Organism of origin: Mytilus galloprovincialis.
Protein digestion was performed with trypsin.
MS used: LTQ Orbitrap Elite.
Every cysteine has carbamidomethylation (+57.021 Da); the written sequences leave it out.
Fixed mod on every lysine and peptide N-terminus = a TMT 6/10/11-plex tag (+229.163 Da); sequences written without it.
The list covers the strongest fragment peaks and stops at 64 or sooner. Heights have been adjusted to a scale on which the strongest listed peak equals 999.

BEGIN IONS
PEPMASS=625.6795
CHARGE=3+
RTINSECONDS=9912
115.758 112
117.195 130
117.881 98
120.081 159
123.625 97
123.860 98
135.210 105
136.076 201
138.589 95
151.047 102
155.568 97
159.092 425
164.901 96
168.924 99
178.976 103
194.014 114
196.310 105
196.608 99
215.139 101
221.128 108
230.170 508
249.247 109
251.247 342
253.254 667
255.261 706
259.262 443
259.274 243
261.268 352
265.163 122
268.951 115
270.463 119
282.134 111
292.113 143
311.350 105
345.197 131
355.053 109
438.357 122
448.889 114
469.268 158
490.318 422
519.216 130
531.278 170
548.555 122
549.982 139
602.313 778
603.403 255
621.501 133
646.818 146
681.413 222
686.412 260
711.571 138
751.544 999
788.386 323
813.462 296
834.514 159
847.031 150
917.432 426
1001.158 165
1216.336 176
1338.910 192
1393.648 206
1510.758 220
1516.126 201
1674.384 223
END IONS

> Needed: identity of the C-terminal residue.
Lysine, written K.

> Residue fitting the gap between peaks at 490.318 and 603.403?
With a residue mass of 113.084, leucine or isoleucine (L/I) matches the gap of 113.085.

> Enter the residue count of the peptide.
Its length is 12 residues.

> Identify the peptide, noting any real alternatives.
DWAWEAVNALNK (0.99)

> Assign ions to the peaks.
602.313: b3; 230.170: intact tag; 917.432: b5; 159.092: imm. W; 490.318: y2; 788.386: b4; 603.403: y3; 531.278: b2; 345.197: b1

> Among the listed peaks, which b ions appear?
b1, b2, b3, b4 and b5.

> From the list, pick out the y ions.
y2 and y3.

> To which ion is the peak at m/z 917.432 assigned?
Identity of m/z 917.432: b5 - the first 5 residues (DWAWE), charge 1+.

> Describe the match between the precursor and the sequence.
Against the calculated m/z of 625.6770, the error is +4.0 ppm.